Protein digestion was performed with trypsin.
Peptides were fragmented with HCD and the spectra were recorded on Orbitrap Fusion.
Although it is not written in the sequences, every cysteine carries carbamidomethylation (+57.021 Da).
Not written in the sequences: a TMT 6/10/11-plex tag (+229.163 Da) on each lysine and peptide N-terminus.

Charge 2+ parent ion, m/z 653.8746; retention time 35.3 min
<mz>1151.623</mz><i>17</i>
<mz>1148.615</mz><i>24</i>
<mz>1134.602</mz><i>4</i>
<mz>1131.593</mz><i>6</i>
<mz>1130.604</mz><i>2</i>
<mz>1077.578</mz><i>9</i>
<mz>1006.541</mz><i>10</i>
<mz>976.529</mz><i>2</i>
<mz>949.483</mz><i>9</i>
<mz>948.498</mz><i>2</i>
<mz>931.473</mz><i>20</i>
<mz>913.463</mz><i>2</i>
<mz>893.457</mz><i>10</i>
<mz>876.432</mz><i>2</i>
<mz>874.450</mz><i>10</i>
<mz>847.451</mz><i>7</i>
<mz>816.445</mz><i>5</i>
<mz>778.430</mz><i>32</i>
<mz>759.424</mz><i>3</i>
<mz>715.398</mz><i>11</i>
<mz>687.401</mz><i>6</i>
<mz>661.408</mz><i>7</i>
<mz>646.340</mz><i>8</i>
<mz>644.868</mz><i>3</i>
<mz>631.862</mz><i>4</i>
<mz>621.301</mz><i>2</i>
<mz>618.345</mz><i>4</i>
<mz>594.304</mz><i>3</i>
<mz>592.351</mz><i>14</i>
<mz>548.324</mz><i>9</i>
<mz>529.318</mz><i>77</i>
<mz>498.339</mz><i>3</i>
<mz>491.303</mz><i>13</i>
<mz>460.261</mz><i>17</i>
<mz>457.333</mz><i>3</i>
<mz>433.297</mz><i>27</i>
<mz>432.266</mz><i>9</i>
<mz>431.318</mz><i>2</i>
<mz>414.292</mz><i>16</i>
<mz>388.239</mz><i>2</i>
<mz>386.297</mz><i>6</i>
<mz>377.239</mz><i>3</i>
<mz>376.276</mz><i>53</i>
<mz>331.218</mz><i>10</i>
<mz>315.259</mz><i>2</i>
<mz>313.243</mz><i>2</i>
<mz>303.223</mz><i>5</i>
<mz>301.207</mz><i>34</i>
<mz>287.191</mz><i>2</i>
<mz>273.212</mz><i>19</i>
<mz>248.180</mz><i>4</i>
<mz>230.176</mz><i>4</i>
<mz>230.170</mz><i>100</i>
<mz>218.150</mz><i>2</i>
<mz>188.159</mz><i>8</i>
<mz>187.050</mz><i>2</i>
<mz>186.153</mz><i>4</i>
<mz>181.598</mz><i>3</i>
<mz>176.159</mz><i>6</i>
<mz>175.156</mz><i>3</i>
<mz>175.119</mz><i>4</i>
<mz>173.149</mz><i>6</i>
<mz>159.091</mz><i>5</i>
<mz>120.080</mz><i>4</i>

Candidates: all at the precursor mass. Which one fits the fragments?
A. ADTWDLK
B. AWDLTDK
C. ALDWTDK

C, ALDWTDK. Count of matched b and y ions: 4 for A, 8 for B and 12 for C.

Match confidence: very high
Ion assignments:
* 159.09 = immonium W
* 230.17 = tag ion
* 273.21 = a1
* 301.21 = b1
* 376.28 = y1
* 386.30 = a2
* 414.29 = b2
* 491.30 = y2
* 529.32 = b3
* 592.35 = y3
* 644.87 = p-H2O^2
* 687.40 = a4
* 715.40 = b4
* 778.43 = y4
* 816.45 = b5
* 876.43 = y5-NH3
* 893.46 = y5
* 913.46 = b6-H2O
* 931.47 = b6
* 1006.54 = y6